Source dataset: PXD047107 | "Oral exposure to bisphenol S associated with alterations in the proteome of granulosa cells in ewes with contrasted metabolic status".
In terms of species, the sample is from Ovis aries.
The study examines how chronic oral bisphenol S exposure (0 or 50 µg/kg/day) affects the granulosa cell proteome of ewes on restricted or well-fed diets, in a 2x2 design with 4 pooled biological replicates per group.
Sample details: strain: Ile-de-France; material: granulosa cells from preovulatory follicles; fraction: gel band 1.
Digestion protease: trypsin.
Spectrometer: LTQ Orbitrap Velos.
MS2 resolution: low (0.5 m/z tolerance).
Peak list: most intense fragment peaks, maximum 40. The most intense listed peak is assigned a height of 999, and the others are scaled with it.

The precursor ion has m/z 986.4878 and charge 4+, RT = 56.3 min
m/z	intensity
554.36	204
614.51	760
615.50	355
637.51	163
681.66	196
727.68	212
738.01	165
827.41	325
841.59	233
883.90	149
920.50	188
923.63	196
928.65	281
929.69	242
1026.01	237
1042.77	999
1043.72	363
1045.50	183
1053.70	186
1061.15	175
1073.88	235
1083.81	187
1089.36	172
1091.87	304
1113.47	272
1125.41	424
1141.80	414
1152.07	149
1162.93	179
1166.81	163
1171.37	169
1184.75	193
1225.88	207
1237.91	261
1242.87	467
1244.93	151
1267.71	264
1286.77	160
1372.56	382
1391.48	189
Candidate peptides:
1. DNENVVNEYSSHLEKHQLYIHETVNSNIPTKLR, carrying a sodium ion in place of a proton (+21.982 Da) at an undetermined site	0.40
2. anything else	0.60
Measured neutral mass: 3941.922 Da
Assignments: 554.36: b_5-H2O | 614.51: y_5 | 615.50: y_5 isotope | 637.51: b_11²⁺ | 727.68: y_6 | 841.59: y_7 | 928.65: y_8 | 1042.77: y_9 | 1043.72: y_9 isotope | 1053.70: y_26³⁺ | 1091.87: y_27³⁺ | 1141.80: y_10 | 1225.88: y_11-NH3 | 1242.87: y_11 | 1286.77: b_21²⁺